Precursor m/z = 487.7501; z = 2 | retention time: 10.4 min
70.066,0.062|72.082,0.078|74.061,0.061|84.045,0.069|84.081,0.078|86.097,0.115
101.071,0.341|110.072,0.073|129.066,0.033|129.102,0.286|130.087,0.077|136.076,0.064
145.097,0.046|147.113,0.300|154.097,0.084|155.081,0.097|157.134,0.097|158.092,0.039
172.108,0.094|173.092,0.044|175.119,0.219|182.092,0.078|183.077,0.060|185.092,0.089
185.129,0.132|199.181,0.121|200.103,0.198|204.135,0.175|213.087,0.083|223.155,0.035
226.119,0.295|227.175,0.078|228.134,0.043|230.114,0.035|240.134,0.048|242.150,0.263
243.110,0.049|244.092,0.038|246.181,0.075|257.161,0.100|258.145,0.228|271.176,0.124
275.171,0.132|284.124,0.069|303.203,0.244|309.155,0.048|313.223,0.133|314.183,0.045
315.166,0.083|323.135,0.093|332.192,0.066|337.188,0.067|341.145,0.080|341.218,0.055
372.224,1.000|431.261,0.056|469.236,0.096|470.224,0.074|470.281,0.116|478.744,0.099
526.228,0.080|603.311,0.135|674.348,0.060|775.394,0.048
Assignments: y1 147.113, y2 204.135, y3 332.192, y4 431.261, y6 603.311, y7 674.348, y8 775.394, b2 200.103, y1-H2O 129.102, y1-NH3 130.087, y3-H2O 314.183, y3-NH3 315.166, b2-H2O 182.092, b2-NH3 183.077, b3-NH3 284.124, b6-H2O 526.228, a1 101.071, a2 172.108, precursor-H2O++ 478.744, TAG internal 230.114, AGD internal 244.092, imm. V 72.082, imm. T 74.061, imm. Q-NH3 84.045, imm. K-NH3 84.081
Putative peptide: QATAGDVQGK (very high)
Mods: none; Elemental formula: C39H67N13O16; Backbone bonds with an ion: 7 of 9; Organism: Caenorhabditis elegans; Stretches of unproven order: Q1-A2, G5-D6

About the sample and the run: The study's record names Caenorhabditis elegans and Homo sapiens. The sample was digested using trypsin. Spectra were acquired by HCD fragmentation; the instrument was Q Exactive HF.